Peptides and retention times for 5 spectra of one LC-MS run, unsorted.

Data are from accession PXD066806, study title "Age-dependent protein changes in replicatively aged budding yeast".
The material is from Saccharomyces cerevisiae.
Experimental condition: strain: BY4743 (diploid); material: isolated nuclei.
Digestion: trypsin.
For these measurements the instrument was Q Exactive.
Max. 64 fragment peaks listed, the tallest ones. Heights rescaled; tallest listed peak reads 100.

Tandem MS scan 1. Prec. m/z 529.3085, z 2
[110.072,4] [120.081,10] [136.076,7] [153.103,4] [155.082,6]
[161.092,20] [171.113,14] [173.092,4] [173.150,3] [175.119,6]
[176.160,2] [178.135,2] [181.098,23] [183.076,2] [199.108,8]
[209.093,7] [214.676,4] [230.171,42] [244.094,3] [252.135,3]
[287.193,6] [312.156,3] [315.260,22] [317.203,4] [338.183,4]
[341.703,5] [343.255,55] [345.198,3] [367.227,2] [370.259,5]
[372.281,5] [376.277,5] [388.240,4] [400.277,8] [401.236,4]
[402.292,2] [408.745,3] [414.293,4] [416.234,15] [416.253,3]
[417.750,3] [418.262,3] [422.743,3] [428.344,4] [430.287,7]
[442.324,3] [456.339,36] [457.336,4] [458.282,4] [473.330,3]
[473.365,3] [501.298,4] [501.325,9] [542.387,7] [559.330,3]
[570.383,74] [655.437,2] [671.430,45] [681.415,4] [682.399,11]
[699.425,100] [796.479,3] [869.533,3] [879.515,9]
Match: (+229.16)-IINEPTAA
Chance of being right: 98%
Next best: none in contention
Explained peaks:
[110.072,4][?] [120.081,10][?] [136.076,7][?] [153.103,4][?] [155.082,6][internal-TA-H2O]
[161.092,20][y2] [171.113,14][internal-PT-CO] [173.092,4][internal-TA] [173.150,3][?] [175.119,6][?]
[176.160,2][?] [178.135,2][?] [181.098,23][internal-PT-H2O] [183.076,2][?] [199.108,8][internal-PT]
[209.093,7][?] [214.676,4][?] [230.171,42][intact tag] [244.094,3][internal-NE] [252.135,3][?]
[287.193,6][?] [312.156,3][?] [315.260,22][a1] [317.203,4][?] [338.183,4][?]
[341.703,5][?] [343.255,55][b1] [345.198,3][?] [367.227,2][?] [370.259,5][?]
[372.281,5][?] [376.277,5][?] [388.240,4][?] [400.277,8][?] [401.236,4][?]
[402.292,2][?] [408.745,3][?] [414.293,4][?] [416.234,15][?] [416.253,3][?]
[417.750,3][?] [418.262,3][?] [422.743,3][?] [428.344,4][a2] [430.287,7][?]
[442.324,3][?] [456.339,36][b2] [457.336,4][?] [458.282,4][?] [473.330,3][?]
[473.365,3][?] [501.298,4][?] [501.325,9][?] [542.387,7][a3] [559.330,3][?]
[570.383,74][b3] [655.437,2][?] [671.430,45][a4] [681.415,4][b4-H2O] [682.399,11][b4-NH3]
[699.425,100][b4] [796.479,3][b5] [869.533,3][?] [879.515,9][b6-H2O]
tR = 78.6 min

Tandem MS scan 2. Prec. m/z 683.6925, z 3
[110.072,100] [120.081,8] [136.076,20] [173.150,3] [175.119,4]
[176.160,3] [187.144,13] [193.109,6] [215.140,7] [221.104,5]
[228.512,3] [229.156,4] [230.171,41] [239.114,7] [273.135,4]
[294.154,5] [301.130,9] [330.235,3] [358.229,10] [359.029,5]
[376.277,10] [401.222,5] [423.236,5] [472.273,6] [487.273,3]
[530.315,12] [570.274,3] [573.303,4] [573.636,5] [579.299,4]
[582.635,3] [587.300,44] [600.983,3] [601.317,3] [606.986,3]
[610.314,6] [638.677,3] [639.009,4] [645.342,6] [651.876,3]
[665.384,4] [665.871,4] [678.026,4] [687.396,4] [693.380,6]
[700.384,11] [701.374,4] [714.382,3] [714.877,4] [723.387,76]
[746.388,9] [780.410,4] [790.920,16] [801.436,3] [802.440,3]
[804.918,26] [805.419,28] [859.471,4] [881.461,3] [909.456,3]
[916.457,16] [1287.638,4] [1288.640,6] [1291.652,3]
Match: (+229.16)-QNDITDGK(+229.16)DYHTLA
Chance of being right: 99%
Next best: none in contention
Explained peaks:
[110.072,100][imm H] [120.081,8][?] [136.076,20][imm Y] [173.150,3][?] [175.119,4][?]
[176.160,3][?] [187.144,13][internal-IT-CO] [193.109,6][?] [215.140,7][internal-IT] [221.104,5][internal-HT-H2O]
[228.512,3][?] [229.156,4][?] [230.171,41][intact tag] [239.114,7][internal-HT] [273.135,4][internal-YH-CO]
[294.154,5][?] [301.130,9][internal-YH] [330.235,3][a1] [358.229,10][b1] [359.029,5][?]
[376.277,10][?] [401.222,5][?] [423.236,5][y4-H2O] [472.273,6][b2] [487.273,3][?]
[530.315,12][internal-DGK(+229.16)] [570.274,3][b3-NH3] [573.303,4][?] [573.636,5][?] [579.299,4][?]
[582.635,3][?] [587.300,44][b3] [600.983,3][?] [601.317,3][?] [606.986,3][?]
[610.314,6][?] [638.677,3][?] [639.009,4][?] [645.342,6][internal-DGK(+229.16)D] [651.876,3][?]
[665.384,4][?] [665.871,4][b8(2+)] [678.026,4][?] [687.396,4][?] [693.380,6][internal-GK(+229.16)DY]
[700.384,11][b4] [701.374,4][?] [714.382,3][b9-H2O(2+)] [714.877,4][b9-NH3(2+)] [723.387,76][b9(2+)]
[746.388,9][?] [780.410,4][?] [790.920,16][?] [801.436,3][b5] [802.440,3][?]
[804.918,26][b10(2+)] [805.419,28][b10(2+) isotope] [859.471,4][?] [881.461,3][?] [909.456,3][?]
[916.457,16][b6] [1287.638,4][?] [1288.640,6][?] [1291.652,3][?]
tR = 109.3 min

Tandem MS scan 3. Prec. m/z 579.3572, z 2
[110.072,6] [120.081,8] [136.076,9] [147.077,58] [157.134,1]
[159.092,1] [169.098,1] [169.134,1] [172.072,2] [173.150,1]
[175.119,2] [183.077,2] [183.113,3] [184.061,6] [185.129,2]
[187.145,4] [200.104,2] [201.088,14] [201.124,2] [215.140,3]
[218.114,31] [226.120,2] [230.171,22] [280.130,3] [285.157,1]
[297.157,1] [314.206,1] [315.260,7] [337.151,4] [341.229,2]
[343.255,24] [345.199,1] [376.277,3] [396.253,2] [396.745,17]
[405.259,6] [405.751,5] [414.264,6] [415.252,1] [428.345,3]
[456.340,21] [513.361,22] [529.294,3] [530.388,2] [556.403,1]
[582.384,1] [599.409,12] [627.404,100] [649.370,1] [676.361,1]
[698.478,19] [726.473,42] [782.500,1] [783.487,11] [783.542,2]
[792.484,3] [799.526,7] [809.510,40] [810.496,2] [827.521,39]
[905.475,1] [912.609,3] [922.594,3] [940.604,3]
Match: (+229.16)-LLGNVTIAQ
Chance of being right: 99%
Next best: none in contention
Explained peaks:
[110.072,6][?] [120.081,8][?] [136.076,9][?] [147.077,58][y1] [157.134,1][internal-IA-CO]
[159.092,1][?] [169.098,1][?] [169.134,1][?] [172.072,2][internal-GN] [173.150,1][?]
[175.119,2][?] [183.077,2][?] [183.113,3][internal-VT-H2O] [184.061,6][?] [185.129,2][internal-IA]
[187.145,4][internal-TI-CO] [200.104,2][y2-H2O] [201.088,14][y2-NH3] [201.124,2][internal-VT] [215.140,3][internal-TI]
[218.114,31][y2] [226.120,2][?] [230.171,22][intact tag] [280.130,3][?] [285.157,1][internal-LGN]
[297.157,1][?] [314.206,1][internal-VTI] [315.260,7][a1] [337.151,4][?] [341.229,2][?]
[343.255,24][b1] [345.199,1][?] [376.277,3][?] [396.253,2][?] [396.745,17][?]
[405.259,6][?] [405.751,5][?] [414.264,6][?] [415.252,1][?] [428.345,3][a2]
[456.340,21][b2] [513.361,22][b3] [529.294,3][?] [530.388,2][?] [556.403,1][?]
[582.384,1][?] [599.409,12][a4] [627.404,100][b4] [649.370,1][?] [676.361,1][?]
[698.478,19][a5] [726.473,42][b5] [782.500,1][?] [783.487,11][?] [783.542,2][?]
[792.484,3][?] [799.526,7][a6] [809.510,40][b6-H2O] [810.496,2][b6-NH3] [827.521,39][b6]
[905.475,1][?] [912.609,3][a7] [922.594,3][b7-H2O] [940.604,3][b7]
tR = 107.6 min

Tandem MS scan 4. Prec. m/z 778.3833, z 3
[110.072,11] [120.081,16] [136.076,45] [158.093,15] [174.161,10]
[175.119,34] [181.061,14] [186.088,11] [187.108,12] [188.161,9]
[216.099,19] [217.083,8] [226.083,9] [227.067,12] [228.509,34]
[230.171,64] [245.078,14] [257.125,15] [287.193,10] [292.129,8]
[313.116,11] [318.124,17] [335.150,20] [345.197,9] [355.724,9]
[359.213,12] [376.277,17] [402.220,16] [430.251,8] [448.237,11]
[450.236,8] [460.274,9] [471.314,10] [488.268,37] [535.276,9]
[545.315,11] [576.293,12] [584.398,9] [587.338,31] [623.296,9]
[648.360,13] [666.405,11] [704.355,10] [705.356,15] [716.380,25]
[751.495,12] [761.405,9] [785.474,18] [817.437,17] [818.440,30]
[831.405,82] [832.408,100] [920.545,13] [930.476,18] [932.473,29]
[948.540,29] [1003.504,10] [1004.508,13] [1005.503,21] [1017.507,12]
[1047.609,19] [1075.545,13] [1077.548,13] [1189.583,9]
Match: (+229.16)-GNSVEDVSQNAADLQQIC(+57.02)R
Chance of being right: 99%
Next best: none in contention
Explained peaks:
[110.072,11][?] [120.081,16][?] [136.076,45][?] [158.093,15][y1-NH3] [174.161,10][?]
[175.119,34][y1] [181.061,14][?] [186.088,11][?] [187.108,12][?] [188.161,9][?]
[216.099,19][?] [217.083,8][?] [226.083,9][?] [227.067,12][?] [228.509,34][?]
[230.171,64][intact tag] [245.078,14][?] [257.125,15][internal-NAA] [287.193,10][b1] [292.129,8][?]
[313.116,11][?] [318.124,17][y2-NH3] [335.150,20][y2] [345.197,9][?] [355.724,9][?]
[359.213,12][?] [376.277,17][?] [402.220,16][?] [430.251,8][?] [448.237,11][y3]
[450.236,8][?] [460.274,9][a3] [471.314,10][?] [488.268,37][b3] [535.276,9][?]
[545.315,11][?] [576.293,12][y4] [584.398,9][?] [587.338,31][b4] [623.296,9][?]
[648.360,13][?] [666.405,11][?] [704.355,10][y5] [705.356,15][?] [716.380,25][b5]
[751.495,12][?] [761.405,9][?] [785.474,18][?] [817.437,17][y6] [818.440,30][?]
[831.405,82][b6] [832.408,100][?] [920.545,13][?] [930.476,18][b7] [932.473,29][y7]
[948.540,29][?] [1003.504,10][y8] [1004.508,13][y8 isotope] [1005.503,21][?] [1017.507,12][b8]
[1047.609,19][?] [1075.545,13][?] [1077.548,13][?] [1189.583,9][?]
tR = 96.3 min

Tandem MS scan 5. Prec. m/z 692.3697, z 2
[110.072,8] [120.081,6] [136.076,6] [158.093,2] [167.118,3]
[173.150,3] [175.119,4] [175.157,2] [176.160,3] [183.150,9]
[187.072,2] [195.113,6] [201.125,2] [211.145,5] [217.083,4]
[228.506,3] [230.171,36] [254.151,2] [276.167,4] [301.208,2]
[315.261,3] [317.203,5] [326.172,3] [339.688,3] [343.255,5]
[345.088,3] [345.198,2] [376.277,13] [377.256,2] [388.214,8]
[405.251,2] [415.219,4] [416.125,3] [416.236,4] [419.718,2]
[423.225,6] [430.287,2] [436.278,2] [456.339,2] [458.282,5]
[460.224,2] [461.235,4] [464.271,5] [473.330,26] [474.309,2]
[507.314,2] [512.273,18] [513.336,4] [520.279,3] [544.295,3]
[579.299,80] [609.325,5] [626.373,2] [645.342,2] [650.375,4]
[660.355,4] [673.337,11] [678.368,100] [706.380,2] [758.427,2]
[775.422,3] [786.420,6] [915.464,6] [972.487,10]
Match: (+229.16)-SFDVPPPPIDA
Chance of being right: 99%
Next best: none in contention
Explained peaks:
[110.072,8][?] [120.081,6][imm F] [136.076,6][?] [158.093,2][?] [167.118,3][internal-PP-CO]
[173.150,3][?] [175.119,4][?] [175.157,2][?] [176.160,3][?] [183.150,9][internal-PI-CO]
[187.072,2][y2-H2O] [195.113,6][internal-PP] [201.125,2][?] [211.145,5][internal-PI] [217.083,4][?]
[228.506,3][?] [230.171,36][intact tag] [254.151,2][?] [276.167,4][?] [301.208,2][?]
[315.261,3][?] [317.203,5][b1] [326.172,3][internal-PID] [339.688,3][?] [343.255,5][?]
[345.088,3][?] [345.198,2][?] [376.277,13][?] [377.256,2][?] [388.214,8][?]
[405.251,2][internal-PPPI] [415.219,4][y4] [416.125,3][?] [416.236,4][?] [419.718,2][?]
[423.225,6][internal-PPID] [430.287,2][?] [436.278,2][a2] [456.339,2][?] [458.282,5][?]
[460.224,2][?] [461.235,4][?] [464.271,5][b2] [473.330,26][?] [474.309,2][?]
[507.314,2][?] [512.273,18][y5] [513.336,4][?] [520.279,3][internal-PPPID] [544.295,3][?]
[579.299,80][b3] [609.325,5][y6] [626.373,2][?] [645.342,2][?] [650.375,4][a4]
[660.355,4][b4-H2O] [673.337,11][?] [678.368,100][b4] [706.380,2][y7] [758.427,2][?]
[775.422,3][b5] [786.420,6][?] [915.464,6][?] [972.487,10][?]
tR = 110.5 min